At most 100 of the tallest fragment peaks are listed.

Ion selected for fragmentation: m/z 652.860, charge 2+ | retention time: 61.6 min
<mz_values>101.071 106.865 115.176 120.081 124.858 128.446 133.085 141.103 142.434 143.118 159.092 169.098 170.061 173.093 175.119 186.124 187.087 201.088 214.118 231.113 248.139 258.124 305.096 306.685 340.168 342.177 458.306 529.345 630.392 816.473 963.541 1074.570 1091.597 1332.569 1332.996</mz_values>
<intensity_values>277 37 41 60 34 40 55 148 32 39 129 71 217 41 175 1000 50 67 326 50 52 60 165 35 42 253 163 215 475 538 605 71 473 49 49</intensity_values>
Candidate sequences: {"NVQFWTAGLLR": 0.99}
Modifications: none
Molecular formula: C61H93N17O15
Theoretical neutral mass: 1303.7037 Da
Share of listed intensity explained: 78%
Cleavages seen: 7 of 10
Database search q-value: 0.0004
Measured neutral mass: 1303.705 Da
Order taken from the database: N1-V2, G8-L10
Identified fragments: 101.07: imm(Q), 120.08: imm(F), 159.09: imm(W), 173.09: TA internal, 175.12: y1+, 186.12: a2+, 214.12: b2+, 342.18: b3+, 458.31: y4+, 529.35: y5+, 630.39: y6+, 816.47: y7+, 963.54: y8+, 1074.57: y9-NH3+, 1091.60: y9+

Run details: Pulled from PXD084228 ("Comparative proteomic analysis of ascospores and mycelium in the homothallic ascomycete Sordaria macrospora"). The biological source of the sample is Sordaria macrospora. Peptides were produced with trypsin as the protease. The measurements used Q Exactive HF as the mass spectrometer and HCD for fragmentation.